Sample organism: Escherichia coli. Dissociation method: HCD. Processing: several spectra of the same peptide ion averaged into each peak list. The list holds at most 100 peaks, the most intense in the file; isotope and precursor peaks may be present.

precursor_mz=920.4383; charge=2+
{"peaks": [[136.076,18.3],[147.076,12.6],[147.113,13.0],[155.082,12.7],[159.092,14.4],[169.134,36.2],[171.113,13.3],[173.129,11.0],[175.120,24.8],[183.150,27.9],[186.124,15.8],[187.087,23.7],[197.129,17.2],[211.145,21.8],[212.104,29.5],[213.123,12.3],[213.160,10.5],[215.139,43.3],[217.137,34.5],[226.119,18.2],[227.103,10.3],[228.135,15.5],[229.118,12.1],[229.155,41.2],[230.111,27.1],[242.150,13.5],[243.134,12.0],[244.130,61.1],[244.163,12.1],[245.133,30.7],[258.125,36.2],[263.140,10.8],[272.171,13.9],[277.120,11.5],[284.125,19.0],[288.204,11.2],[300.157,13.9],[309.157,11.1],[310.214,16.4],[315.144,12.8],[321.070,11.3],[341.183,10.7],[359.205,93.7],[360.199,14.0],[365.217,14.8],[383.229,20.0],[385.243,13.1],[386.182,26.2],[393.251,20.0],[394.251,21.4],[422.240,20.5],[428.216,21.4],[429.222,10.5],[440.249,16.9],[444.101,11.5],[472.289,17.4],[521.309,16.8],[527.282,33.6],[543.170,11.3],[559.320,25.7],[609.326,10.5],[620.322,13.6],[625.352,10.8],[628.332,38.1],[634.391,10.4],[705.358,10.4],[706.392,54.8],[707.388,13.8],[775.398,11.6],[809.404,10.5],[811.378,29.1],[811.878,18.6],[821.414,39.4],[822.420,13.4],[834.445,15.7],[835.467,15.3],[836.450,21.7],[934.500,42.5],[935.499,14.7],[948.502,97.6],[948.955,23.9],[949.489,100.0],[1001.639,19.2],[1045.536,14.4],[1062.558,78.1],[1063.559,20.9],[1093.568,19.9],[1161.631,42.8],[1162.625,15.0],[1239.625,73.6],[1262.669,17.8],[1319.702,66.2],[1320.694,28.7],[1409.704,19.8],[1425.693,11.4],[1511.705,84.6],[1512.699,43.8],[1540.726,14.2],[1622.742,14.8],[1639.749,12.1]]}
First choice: AWQC(diox)GTVQLDFSLPSR (prob. 99%)
Calculated mass: 1838.8621 Da
Bond coverage: 13 of 15
Taxon: Escherichia coli
Fragment matches: [(359.21, "y3"), (1062.56, "y9"), (1319.70, "y12"), (706.39, "y6"), (1161.63, "y10"), (934.50, "y8"), (821.41, "y7"), (258.13, "b2"), (1320.69, "y12 iso1"), (386.18, "b3"), (559.32, "y5"), (175.12, "y1"), (1063.56, "y9 iso1"), (1262.67, "y11"), (472.29, "y4"), (1162.63, "y10 iso1"), (935.50, "y8 iso1"), (1045.54, "y9-NH3"), (159.09, "imm. W"), (707.39, "y6 iso1"), (822.42, "y7 iso1")]